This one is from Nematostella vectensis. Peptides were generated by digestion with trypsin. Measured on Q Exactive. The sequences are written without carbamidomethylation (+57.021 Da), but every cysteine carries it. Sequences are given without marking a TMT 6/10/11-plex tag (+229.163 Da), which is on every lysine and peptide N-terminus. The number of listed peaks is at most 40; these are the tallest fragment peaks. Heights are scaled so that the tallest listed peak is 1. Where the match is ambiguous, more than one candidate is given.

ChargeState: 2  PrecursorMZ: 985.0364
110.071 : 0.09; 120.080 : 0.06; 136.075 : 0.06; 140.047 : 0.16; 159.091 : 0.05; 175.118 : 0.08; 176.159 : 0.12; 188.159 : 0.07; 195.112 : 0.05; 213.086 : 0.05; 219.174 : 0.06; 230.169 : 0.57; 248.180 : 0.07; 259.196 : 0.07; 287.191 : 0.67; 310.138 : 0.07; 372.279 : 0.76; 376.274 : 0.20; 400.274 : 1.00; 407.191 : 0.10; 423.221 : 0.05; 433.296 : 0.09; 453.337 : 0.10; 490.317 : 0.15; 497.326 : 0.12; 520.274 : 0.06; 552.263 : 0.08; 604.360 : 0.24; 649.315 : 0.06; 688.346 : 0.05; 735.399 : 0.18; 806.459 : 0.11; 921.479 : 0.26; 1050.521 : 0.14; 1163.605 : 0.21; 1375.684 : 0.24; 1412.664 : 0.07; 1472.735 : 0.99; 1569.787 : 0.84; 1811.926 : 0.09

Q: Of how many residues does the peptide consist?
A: The peptide has 14 residues.

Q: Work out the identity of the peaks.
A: immonium W (159.091) | PP internal (195.112) | PD internal (213.086) | intact tag (230.169) | a1 (259.196) | b1 (287.191) | PPD internal (310.138) | a2 (372.279) | y1 (376.274) | b2 (400.274) | PPPD internal (407.191) | PPDI internal (423.221) | y2 (433.296) | y3 (490.317) | b3 (497.326) | PPPDI internal (520.274) | PPDIE internal (552.263) | y4 (604.360) | PPPDIE internal (649.315) | y10^2 (688.346) | y5 (735.399) | b6 (806.459) | y6 (921.479) | y7 (1050.521) | y8 (1163.605) | y10 (1375.684) | y11 (1472.735) | y12 (1569.787)

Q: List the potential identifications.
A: GLPPPDIEWMNGGK (prob. 99%)

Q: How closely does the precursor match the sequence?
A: Calc. m/z 985.0345, error +1.9 ppm.

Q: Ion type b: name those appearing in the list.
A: b1, b2, b3 and b6.